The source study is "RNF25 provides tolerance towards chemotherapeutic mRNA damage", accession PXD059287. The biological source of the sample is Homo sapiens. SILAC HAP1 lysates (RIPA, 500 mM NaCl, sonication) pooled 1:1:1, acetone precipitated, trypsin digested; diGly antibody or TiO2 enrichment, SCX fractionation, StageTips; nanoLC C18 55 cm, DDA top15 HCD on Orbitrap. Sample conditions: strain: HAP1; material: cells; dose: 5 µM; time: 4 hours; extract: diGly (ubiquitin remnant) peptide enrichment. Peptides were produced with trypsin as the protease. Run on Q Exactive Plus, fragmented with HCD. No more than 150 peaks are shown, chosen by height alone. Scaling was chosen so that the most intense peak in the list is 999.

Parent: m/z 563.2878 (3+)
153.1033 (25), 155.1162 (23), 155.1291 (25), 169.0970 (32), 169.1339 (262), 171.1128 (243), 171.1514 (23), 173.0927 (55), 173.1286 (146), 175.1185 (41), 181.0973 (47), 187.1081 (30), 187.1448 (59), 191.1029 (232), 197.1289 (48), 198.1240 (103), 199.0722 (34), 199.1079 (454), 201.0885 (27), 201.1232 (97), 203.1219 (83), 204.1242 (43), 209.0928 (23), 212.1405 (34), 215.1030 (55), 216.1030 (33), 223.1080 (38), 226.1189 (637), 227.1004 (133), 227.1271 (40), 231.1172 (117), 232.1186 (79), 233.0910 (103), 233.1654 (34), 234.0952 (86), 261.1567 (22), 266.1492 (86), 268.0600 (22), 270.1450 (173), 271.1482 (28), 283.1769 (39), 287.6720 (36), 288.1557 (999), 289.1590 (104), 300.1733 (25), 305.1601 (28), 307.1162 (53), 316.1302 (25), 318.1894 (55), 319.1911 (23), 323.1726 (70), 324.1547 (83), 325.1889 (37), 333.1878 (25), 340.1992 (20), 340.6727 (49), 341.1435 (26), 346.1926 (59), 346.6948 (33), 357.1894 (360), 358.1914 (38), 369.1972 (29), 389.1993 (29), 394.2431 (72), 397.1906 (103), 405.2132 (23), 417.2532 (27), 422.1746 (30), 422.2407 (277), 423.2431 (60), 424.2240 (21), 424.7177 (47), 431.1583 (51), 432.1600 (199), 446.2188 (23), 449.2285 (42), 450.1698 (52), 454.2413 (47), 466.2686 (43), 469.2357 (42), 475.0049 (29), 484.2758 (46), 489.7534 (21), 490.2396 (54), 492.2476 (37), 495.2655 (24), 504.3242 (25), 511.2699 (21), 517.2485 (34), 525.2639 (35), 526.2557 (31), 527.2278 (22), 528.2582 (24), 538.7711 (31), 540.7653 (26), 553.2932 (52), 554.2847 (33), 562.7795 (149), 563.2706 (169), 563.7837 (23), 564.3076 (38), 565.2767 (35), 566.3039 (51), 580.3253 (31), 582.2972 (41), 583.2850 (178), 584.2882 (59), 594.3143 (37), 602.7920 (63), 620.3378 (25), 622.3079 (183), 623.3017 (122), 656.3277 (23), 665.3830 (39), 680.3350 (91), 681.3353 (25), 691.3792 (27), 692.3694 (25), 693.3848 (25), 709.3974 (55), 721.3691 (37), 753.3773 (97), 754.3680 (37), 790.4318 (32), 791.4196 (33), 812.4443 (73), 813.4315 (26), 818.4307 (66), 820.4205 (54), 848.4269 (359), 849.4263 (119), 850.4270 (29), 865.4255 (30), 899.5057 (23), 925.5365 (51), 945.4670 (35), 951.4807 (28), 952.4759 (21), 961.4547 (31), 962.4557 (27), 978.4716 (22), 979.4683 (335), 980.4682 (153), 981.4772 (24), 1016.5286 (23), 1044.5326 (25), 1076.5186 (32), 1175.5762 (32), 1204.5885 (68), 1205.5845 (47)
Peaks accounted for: y3 = 288.1557 | b3 = 357.1894 | b8 = 848.4269 | b9 = 979.4683 | int. PQPV = 422.2407 | y2 = 191.1029 | b5 = 583.2850 | y3-H2O = 270.1450 | b9 M+1 = 980.4682 | b8 M+1 = 849.4263 | y3 M+1 = 289.1590 | int. PPAM = 397.1906 | b6 = 680.3350 | int. PPA = 266.1492 | int. PEP = 324.1547 | int. PQP = 323.1726 | b11 = 1204.5885 | b11++ = 602.7920 | int. PQPV M+1 = 423.2431 | b5 M+1 = 584.2882 | y2-H2O = 173.0927 | b9++ = 490.2396 | b6++ = 340.6727 | b4 = 454.2413 | b11 M+1 = 1205.5845 | b8++ = 424.7177 | y5 = 484.2758 | y5-H2O = 466.2686 | b3 M+1 = 358.1914 | int. PEPPA = 492.2476 | int. QPV = 325.1889 | b5-H2O = 565.2767 | b10 = 1076.5186 | b9-H2O = 961.4547 | b8 M+2 = 850.4270 | b7++ = 389.1993 | y3-H2O M+1 = 271.1482 | b9-H2O M+1 = 962.4557 | y7-H2O = 691.3792 | b6 M+1 = 681.3353 | int. PQPVPT = 620.3378 | y7-NH3 = 692.3694 | b9 M+2 = 981.4772
Best hit: GGK[GG]PEPPAMPQPVPTA (confident)
Chemical formula: C74H118N20O23S
Calculated monoisotopic mass: 1686.8399 Da
Precursor mass error: +1.0 ppm
Matched intensity: 43%
Cleavages seen: 11 of 15
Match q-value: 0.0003
Protein match: Small ribosomal subunit protein uS3 (RPS3, P23396)
Position in protein: 228-243
Precursor neutral mass: 1686.842 Da
Order not shown by the fragments: G1-K3, P12-V13, T15-A16